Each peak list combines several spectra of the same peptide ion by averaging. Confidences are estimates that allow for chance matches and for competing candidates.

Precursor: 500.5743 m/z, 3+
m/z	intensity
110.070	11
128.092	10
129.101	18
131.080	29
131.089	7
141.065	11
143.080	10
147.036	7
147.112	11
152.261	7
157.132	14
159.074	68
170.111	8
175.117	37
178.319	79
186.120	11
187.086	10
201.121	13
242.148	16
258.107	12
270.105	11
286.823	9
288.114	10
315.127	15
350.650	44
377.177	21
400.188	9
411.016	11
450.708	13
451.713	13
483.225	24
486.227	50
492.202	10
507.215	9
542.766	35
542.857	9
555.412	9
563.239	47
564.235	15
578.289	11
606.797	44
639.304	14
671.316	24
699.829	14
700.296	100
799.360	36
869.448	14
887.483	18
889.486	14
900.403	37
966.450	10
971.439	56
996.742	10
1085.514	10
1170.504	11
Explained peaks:
175.117: y1
377.177: y3
492.202: y4
563.239: y5
700.296: y6
350.650: y6²⁺
799.360: y7
400.188: y7²⁺
900.403: y8
450.708: y8²⁺
971.439: y9
486.227: y9²⁺
542.766: y10²⁺
578.289: y11²⁺
606.797: y12²⁺
671.316: y13²⁺
699.829: y14²⁺
159.074: b2
288.114: b3
141.065: b2-H2O
270.105: b3-H2O
131.080: a2
201.121: internal-TV
242.148: internal-GAI
258.107: internal-EGA
315.127: internal-GEGA
110.070: imm. H
564.235: y5+i
Sequences that fit:
1. TGEGAIATVHADSDR (prob. 99%)
Modified residues: none
Calculated mass: 1498.7012 Da
Explained intensity: 68%
Bond coverage: 13 of 14
Protein: Alanine--tRNA ligase (alaS, P00957)
Residues the ladder does not order: S13-D14

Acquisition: Sample from Escherichia coli. Precursor fragmentation: HCD.